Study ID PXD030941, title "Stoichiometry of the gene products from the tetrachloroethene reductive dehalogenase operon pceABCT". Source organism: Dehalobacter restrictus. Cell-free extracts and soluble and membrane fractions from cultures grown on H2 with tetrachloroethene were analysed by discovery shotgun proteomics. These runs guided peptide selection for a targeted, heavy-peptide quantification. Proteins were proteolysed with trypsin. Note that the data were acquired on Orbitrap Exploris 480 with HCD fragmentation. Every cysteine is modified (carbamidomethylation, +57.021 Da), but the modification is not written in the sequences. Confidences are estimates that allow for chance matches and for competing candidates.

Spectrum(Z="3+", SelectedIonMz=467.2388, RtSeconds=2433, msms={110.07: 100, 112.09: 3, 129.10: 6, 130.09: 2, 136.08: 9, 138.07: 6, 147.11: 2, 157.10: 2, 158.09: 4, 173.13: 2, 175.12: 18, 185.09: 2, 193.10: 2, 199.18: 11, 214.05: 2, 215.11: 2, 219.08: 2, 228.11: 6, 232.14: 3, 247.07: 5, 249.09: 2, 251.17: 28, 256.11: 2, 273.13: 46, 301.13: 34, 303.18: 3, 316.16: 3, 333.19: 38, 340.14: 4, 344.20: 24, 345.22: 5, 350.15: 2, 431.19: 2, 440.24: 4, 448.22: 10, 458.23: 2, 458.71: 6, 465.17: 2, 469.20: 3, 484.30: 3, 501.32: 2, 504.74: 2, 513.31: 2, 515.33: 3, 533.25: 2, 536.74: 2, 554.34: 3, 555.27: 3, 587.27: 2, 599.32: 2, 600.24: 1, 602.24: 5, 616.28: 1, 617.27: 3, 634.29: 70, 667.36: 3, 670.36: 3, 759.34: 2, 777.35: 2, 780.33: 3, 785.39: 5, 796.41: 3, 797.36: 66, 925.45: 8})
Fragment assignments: 175.12 = y1, 303.18 = y2, 440.24 = y3, 667.36 = y5, 796.41 = y6, 925.45 = y7, 536.74 = y8^2+, 587.27 = y9^2+, 158.09 = y1-17, 504.74 = y8-64^2+, 555.27 = y9-64^2+, 199.18 = a2, 110.07 = Imm-H, 112.09 = Imm-R-17
Call: LITM[Oxidation]EENLHQR
ID confidence: 0.99
Modified residues: oxidation on M4
Chemical formula: C58H98N18O20S
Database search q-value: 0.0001
Organism: Dehalobacter restrictus
Measured neutral mass: 1398.695 Da
Order not shown by the fragments: N7-L8
Likely co-fragmented peptide: HYWDTGR (2+), giving 232.14 = y2, 301.13 = b2, 333.19 = y3, 448.22 = y4, 602.24 = b4, 634.29 = y5, 797.36 = y6